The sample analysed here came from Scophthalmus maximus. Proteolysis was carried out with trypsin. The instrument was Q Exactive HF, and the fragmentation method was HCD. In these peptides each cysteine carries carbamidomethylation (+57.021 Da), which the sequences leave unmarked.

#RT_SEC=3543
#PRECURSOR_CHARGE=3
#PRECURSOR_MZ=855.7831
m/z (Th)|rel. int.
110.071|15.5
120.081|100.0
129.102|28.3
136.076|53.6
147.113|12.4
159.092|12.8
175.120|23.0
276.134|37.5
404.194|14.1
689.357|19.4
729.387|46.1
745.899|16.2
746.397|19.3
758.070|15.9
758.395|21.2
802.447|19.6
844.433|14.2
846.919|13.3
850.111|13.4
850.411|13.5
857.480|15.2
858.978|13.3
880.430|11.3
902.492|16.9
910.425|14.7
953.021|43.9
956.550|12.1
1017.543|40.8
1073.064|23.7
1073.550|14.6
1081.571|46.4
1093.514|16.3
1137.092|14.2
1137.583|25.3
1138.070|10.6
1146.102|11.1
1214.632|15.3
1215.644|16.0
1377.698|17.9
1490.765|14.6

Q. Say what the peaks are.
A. 120.081 is immonium F, 136.076 is immonium Y, 1081.571 is y18^2+, 729.387 is y6, 953.021 is y16^2+, 1017.543 is y17^2+, 276.134 is b3, 1073.064 is y18-NH3^2+, 175.120 is y1, 802.447 is y13^2+, 689.357 is y11^2+, 746.397 is y12^2+ isotope, 1377.698 is y11, 902.492 is y15^2+, 745.899 is y12^2+, 1215.644 is y10 isotope, 1214.632 is y10, 857.480 is y7, 1490.765 is y12, 1137.092 is y19-NH3^2+, 404.194 is b4, 850.111 is p-NH3^3+, 858.978 is y14^2+, 956.550 is y8

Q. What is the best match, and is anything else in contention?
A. AGFQQETSLILYEEVKPNLTER, probability 90%

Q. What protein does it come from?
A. Ubiquitin carboxyl-terminal hydrolase 7 (F2P81_014788, A0A6A4SK01), residues 830 to 851; the same sequence is also encoded elsewhere (other genes: 2).

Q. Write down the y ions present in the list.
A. y1, y6, y7, y8, y10, y11, y12, y13, y14, y15, y16, y17 and y18.

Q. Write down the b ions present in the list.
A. b3 and b4.

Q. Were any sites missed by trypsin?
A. Count: 0.